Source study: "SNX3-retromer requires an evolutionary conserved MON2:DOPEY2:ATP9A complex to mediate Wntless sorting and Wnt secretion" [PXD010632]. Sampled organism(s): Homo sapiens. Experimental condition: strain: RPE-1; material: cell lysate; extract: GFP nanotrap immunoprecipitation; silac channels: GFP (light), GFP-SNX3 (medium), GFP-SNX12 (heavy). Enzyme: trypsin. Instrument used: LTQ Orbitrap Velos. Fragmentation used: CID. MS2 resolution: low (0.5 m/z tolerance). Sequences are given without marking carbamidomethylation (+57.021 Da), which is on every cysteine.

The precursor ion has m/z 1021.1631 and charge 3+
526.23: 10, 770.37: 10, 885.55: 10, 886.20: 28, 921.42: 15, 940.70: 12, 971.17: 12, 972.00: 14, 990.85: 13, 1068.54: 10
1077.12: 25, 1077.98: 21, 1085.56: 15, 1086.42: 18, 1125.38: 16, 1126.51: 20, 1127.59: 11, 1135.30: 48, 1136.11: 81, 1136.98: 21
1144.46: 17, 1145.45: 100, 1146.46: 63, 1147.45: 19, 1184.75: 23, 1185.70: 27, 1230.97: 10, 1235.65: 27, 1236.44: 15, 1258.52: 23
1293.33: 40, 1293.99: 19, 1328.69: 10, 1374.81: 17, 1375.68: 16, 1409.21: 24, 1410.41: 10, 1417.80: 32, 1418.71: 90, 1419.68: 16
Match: ILSYDTVVQTTGDSWHIPYDEDLVER(+10.01)
Probability: 0.99
Competing matches: none
PTMs: a heavy SILAC label on R26
Chemical formula: C130[13C]6H203N29[15N]4O47
Observed mass: 3060.467 Da
Order not shown by the fragments: S3-Y4, T6-V7, Q9-T11, G12-H16, P18-Y19, E21-D22, L23-R26
Matched peaks:
y4: 526.23
y6: 770.37
y7: 885.55
y15^2: 921.42
y18-18^2: 1077.12
y18^2: 1086.42
y19^2: 1135.30
y9: 1145.45
y9 M+1: 1146.46
y21^2: 1235.65
y10: 1258.52
y22^2: 1293.33
y23^2 or b24^2: 1374.81
y24-18^2: 1409.21
y24^2: 1417.80